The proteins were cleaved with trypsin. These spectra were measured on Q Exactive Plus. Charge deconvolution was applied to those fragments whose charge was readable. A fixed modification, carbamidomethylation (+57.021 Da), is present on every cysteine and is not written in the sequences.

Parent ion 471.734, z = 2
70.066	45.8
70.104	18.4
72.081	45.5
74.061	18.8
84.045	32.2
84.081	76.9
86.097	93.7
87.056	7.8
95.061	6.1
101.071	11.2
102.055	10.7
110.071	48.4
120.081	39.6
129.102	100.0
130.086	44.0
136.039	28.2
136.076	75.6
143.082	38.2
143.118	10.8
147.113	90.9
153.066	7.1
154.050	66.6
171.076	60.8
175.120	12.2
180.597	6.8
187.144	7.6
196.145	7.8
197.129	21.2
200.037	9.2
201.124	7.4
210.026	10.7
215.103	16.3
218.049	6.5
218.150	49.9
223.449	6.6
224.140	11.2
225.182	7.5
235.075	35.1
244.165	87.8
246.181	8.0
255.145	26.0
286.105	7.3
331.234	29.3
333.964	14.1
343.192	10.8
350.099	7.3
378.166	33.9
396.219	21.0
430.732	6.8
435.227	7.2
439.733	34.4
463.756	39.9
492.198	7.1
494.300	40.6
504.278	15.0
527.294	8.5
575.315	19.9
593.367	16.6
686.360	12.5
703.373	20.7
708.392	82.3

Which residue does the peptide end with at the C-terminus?
Residue: lysine (K).

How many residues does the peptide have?
The peptide has 8 residues.

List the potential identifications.
SM(ox)DVYIAK [99%]

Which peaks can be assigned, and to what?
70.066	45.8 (?)
70.104	18.4 (?)
72.081	45.5 (Imm-V)
74.061	18.8 (?)
84.045	32.2 (?)
84.081	76.9 (Imm-K-NH3)
86.097	93.7 (Imm-L/I)
87.056	7.8 (?)
95.061	6.1 (?)
101.071	11.2 (?)
102.055	10.7 (?)
110.071	48.4 (?)
120.081	39.6 (?)
129.102	100.0 (y1-H2O)
130.086	44.0 (y1-NH3)
136.039	28.2 (?)
136.076	75.6 (Imm-Y)
143.082	38.2 (?)
143.118	10.8 (?)
147.113	90.9 (y1)
153.066	7.1 (?)
154.050	66.6 (?)
171.076	60.8 (b2-CH4SO)
175.120	12.2 (?)
180.597	6.8 (?)
187.144	7.6 (?)
196.145	7.8 (?)
197.129	21.2 (?)
200.037	9.2 (?)
201.124	7.4 (y2-NH3)
210.026	10.7 (?)
215.103	16.3 (?)
218.049	6.5 (?)
218.150	49.9 (y2)
223.449	6.6 (?)
224.140	11.2 (?)
225.182	7.5 (?)
235.075	35.1 (b2)
244.165	87.8 (?)
246.181	8.0 (?)
255.145	26.0 (?)
286.105	7.3 (b3-CH4SO)
331.234	29.3 (y3)
333.964	14.1 (?)
343.192	10.8 (?)
350.099	7.3 (b3)
378.166	33.9 (DVY internal)
396.219	21.0 (?)
430.732	6.8 (?)
435.227	7.2 (?)
439.733	34.4 (parent-CH4SO²⁺)
463.756	39.9 (?)
492.198	7.1 (?)
494.300	40.6 (y4)
504.278	15.0 (?)
527.294	8.5 (?)
575.315	19.9 (?)
593.367	16.6 (y5)
686.360	12.5 (?)
703.373	20.7 (?)
708.392	82.3 (y6)

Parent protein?
DNA-binding response regulator, OmpR family, contains REC and winged-helix (WHTH) domain (SAMN05444388_104116, A0A1M5MBT7), residues 200 to 207 (not unique: other genes encoding it, 1).

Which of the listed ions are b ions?
b2 and b3.